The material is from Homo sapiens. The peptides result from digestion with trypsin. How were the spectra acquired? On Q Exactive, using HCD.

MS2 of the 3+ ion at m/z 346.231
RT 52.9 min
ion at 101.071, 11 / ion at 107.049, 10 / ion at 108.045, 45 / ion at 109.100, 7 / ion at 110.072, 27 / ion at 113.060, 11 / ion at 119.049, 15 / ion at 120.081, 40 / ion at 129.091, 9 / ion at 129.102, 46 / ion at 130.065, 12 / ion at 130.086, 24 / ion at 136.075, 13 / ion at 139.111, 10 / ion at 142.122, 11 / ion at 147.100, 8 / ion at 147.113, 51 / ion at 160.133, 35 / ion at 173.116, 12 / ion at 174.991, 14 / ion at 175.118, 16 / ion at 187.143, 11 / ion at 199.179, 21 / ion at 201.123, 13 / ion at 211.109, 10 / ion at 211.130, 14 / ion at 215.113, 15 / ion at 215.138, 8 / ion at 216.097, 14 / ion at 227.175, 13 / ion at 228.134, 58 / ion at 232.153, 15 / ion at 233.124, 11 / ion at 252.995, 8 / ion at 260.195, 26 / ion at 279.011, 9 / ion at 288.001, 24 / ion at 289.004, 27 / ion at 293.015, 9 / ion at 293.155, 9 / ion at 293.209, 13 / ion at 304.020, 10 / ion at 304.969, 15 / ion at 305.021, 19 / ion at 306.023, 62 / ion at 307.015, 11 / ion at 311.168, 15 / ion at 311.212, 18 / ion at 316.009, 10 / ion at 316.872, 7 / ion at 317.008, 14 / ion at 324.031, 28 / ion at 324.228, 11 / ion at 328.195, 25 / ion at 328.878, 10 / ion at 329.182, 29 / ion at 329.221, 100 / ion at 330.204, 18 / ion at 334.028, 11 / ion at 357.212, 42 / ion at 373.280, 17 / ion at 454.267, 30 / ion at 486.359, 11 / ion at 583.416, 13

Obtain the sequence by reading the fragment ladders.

The precursor appears at m/z 346.231 with charge 3+; its neutral mass is 1035.671 Da.

y ladder, starting at 19.018 for water plus a proton, read from the C-terminus:
y1 147.113: +128.095 = K
y2 260.195: +113.082 = L/I
y3 373.280: +113.085 = L/I
y4 486.359: +113.079 = L/I
y5 583.416: +97.057 = P
Delta mass, final y ion to intact peptide (MH+): 453.26 = an unassigned stretch

b-ion ladder, read starting at the N-terminus, from a single proton (1.007):
b? 357.212: +356.205 = an unassigned stretch
b? 454.267: +97.055 = P

Sequence with mass gaps: {356.205}PPLLLK. I and L are not distinguished.

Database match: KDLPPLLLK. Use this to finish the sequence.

KDL weighs 356.206, for the gap of 356.205.
Calculated mass 1035.669 Da; observed 1035.671 Da.

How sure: 99%
Identified fragments:
147.11	y(1)
260.20	y(2)
373.28	y(3)
187.14	y(3) 2+
486.36	y(4)
583.42	y(5)
357.21	b(3)
454.27	b(4)
129.10	y(1)-H2O
130.09	y(1)-NH3
329.22	a(3)
324.23	internal-PLL